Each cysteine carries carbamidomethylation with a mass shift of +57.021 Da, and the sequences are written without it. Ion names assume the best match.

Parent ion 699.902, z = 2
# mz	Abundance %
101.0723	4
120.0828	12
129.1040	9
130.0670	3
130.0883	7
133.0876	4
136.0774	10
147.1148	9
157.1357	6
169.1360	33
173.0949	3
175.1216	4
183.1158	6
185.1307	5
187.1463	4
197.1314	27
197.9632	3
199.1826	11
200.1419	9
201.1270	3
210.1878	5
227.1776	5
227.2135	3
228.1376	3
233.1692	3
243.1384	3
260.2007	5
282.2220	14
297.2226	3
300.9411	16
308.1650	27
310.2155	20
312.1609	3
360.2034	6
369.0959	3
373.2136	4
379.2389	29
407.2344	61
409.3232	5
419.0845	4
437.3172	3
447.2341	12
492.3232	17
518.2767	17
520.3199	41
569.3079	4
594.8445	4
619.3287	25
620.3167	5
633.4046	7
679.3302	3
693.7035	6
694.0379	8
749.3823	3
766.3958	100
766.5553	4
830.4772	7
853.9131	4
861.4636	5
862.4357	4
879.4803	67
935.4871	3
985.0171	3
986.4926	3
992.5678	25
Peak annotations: 175.1216 (y1), 360.2034 (y4), 447.2341 (y5), 518.2767 (y6), 619.3287 (y7), 766.3958 (y8), 879.4803 (y9), 992.5678 (y10), 594.8445 (y12++), 308.1650 (b3), 407.2344 (b4), 520.3199 (b5), 633.4046 (b6), 861.4636 (y9-H2O), 183.1158 (a2), 379.2389 (a4), 492.3232 (a5), 169.1360 (int VP-CO), 173.0949 (int TA), 197.1314 (int VP), 199.1826 (int II-CO), 227.1776 (int II), 310.2155 (int PVI), 101.0723 (Q immonium), 120.0828 (F immonium)
Best candidate: [-17.0265]-QVPVIIFTASGGAR (confidence 0.99)
Monoisotopic mass: 1397.7667 Da
Matched intensity: 73%
Backbone bonds with an ion: 10 of 13
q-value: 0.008
Species: Brochothrix thermosphacta
Observed mass: 1397.789 Da
Order not fixed by the main ion series: Q1-V2, G11-A13

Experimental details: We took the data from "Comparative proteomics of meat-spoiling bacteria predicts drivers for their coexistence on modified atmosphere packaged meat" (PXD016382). The sample: material: bacterial cells; medium: meat simulation medium; time: exponential growth phase. The proteins had been digested by trypsin. MS instrument: Q Exactive HF-X | fragmentation: HCD.